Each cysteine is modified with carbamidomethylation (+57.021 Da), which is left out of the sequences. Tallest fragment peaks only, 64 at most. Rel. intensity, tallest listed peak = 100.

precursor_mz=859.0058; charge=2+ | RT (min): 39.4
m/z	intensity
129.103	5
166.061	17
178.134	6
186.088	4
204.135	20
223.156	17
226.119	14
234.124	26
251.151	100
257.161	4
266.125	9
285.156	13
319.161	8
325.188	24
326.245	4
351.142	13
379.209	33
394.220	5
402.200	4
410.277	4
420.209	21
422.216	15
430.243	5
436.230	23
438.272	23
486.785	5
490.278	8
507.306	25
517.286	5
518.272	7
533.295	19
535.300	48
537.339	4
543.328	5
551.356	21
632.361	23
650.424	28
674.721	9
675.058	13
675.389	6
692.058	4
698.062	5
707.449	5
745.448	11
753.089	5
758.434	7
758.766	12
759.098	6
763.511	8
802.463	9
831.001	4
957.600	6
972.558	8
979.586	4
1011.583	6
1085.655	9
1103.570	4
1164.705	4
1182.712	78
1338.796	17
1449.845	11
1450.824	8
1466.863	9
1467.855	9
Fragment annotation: b(2)+ (251.15) | y(11)+ (1182.71) | b(5)+ (535.30) | b(3)+ (379.21) | PQVLIV internal (650.42) | a(5)+ (507.31) | VPQ internal (325.19) | PQVL internal (438.27) | b(4)+ (436.23) | PQVLI internal (551.36) | y(4)+ (420.21) | y(2)+ (204.14) | y(5)+ (533.30) | y(13)+ (1338.80) | a(2)+ (223.16) | HQGV internal (422.22) | PQ internal (226.12) | QGV internal (285.16) | y(14)-NH3+ (1449.85) | y(7)+ (745.45) | y(14)+ isotope (1467.86) | HQ internal (266.13) | y(15)++ (802.46) | y(14)+ (1466.86) | b(10)+ (1085.66) | y(3)+ (319.16) | b(9)+ (972.56) | b(5)-NH3+ (518.27) | y(9)+ (957.60) | b(8)++ (430.24) | b(9)++ (486.79) | y(1)-H2O+ (129.10) | b(10)++ (543.33) | b(5)-H2O+ (517.29) | QG internal (186.09) | VLI internal (326.25) | y(4)-H2O+ (402.20) | y(11)-H2O+ (1164.71)
Match: LHQGVPQVLIVITDGK
ID confidence: secure, 99%
Other possibilities: none close
Elemental formula: C78H133N21O22 | Theoretical neutral mass: 1715.9934 Da | Mass error: +2.1 ppm | Share of listed intensity explained: 76% | Bonds covered: 13 of 15 | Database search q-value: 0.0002 | Precursor neutral mass: 1715.997 Da

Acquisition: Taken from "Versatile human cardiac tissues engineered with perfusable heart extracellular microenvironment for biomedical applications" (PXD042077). Sample origin: Sus scrofa domesticus. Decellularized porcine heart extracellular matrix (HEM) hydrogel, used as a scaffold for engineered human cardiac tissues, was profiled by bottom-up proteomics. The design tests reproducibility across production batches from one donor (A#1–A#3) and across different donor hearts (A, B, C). Experimental condition: material: decellularized heart extracellular matrix hydrogel. Digest: trypsin. Acquisition details: instrument Q Exactive HF, fragmentation HCD.